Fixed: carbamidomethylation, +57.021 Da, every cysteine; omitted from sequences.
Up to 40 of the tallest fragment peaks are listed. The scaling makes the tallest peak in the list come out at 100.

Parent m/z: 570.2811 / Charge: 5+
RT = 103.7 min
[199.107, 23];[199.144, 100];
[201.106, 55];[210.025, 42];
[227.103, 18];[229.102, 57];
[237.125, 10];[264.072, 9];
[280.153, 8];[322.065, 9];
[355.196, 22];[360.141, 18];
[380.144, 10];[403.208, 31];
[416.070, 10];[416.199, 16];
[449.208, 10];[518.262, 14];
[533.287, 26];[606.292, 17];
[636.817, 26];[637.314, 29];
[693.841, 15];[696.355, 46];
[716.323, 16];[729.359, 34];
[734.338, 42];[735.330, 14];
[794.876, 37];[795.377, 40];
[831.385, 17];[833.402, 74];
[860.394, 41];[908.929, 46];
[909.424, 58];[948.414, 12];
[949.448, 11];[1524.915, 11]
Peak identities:
533.287,y4
696.355,y5
636.817,y10++
693.841,y11++
729.359,y12++
794.876,y13++
860.394,y14++
908.929,y15++
606.292,y15+++
199.144,b2
949.448,y16-H2O++
355.196,internal-PEK
360.141,internal-PMM
380.144,internal-YTD
518.262,internal-PEKY
734.338,internal-PEKYTD
637.314,y10++ isotope
795.377,y13++ isotope
909.424,y15++ isotope
Best match: VVPEKYTDVPMMANPARHDYMNIR
Probability correct: 90%
Mods: none | Molecular formula: C124H195N35O36S3 | Monoisotopic mass: 2846.3666 Da | Mass error: +0.9 ppm | Intensity explained: 59% | Protein match: Uncharacterized protein (LtaPh_1015100, A0A640KAA9) | Organism: Leishmania tarentolae | Order not shown by the fragments: P3-V9, P15-D19, M21-R24

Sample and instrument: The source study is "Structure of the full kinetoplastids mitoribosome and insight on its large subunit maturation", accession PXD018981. The study's record names Leishmania tarentolae and Trypanosoma cruzi cruzi. Enzyme: trypsin. Acquired on Q Exactive.